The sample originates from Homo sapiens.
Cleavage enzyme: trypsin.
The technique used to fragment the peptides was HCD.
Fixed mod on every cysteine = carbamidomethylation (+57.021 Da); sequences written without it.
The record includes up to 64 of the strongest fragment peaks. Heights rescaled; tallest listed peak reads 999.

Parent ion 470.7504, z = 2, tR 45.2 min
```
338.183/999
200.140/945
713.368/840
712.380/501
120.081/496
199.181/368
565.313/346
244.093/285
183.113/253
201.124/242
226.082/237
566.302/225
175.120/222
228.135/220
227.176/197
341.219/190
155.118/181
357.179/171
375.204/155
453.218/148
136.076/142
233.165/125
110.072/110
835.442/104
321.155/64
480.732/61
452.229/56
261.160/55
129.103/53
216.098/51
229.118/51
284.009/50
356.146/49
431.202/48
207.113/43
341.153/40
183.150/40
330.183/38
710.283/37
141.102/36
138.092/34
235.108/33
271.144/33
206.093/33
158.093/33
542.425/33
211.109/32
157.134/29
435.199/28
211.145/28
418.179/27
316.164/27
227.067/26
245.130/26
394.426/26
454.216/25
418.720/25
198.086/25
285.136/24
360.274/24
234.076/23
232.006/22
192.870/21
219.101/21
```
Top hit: NLFLN[+0.9840]YR (high); N[+0.9840]LFLNYR (very low)
Same sequence; the site is what is uncertain.
PTMs: deamidation on N5
Molecular formula: C44H65N11O12
Calculated monoisotopic mass: 939.4814 Da
Intensity explained: 57%
From protein: Leucine-rich repeat-containing protein 28 (LRRC28, Q86X40)
Organism: Homo sapiens
Assigned peaks, assuming the first:
```
338.183/999 y2
200.140/945 a2
713.368/840 y5
712.380/501 n/a
120.081/496 immonium F
199.181/368 n/a
565.313/346 n/a
244.093/285 n/a
183.113/253 n/a
201.124/242 int(LN[+0.9840]-CO)
226.082/237 n/a
566.302/225 y4
175.120/222 y1
228.135/220 b2
227.176/197 n/a
341.219/190 n/a
155.118/181 n/a
357.179/171 y5++
375.204/155 b3
453.218/148 y3
136.076/142 immonium Y
233.165/125 int(LF-CO)
110.072/110 n/a
835.442/104 n/a
321.155/64 y2-NH3
480.732/61 n/a
452.229/56 n/a
261.160/55 int(LF)
129.103/53 n/a
216.098/51 n/a
229.118/51 int(LN[+0.9840])
284.009/50 n/a
356.146/49 n/a
431.202/48 n/a
207.113/43 n/a
341.153/40 n/a
183.150/40 n/a
330.183/38 n/a
710.283/37 n/a
141.102/36 n/a
138.092/34 n/a
235.108/33 n/a
271.144/33 n/a
206.093/33 n/a
158.093/33 y1-NH3
542.425/33 n/a
211.109/32 b2-NH3
157.134/29 n/a
435.199/28 y3-H2O
211.145/28 n/a
418.179/27 n/a
316.164/27 n/a
227.067/26 n/a
245.130/26 n/a
394.426/26 n/a
454.216/25 n/a
418.720/25 n/a
198.086/25 n/a
285.136/24 n/a
360.274/24 n/a
234.076/23 n/a
232.006/22 n/a
192.870/21 n/a
219.101/21 n/a
```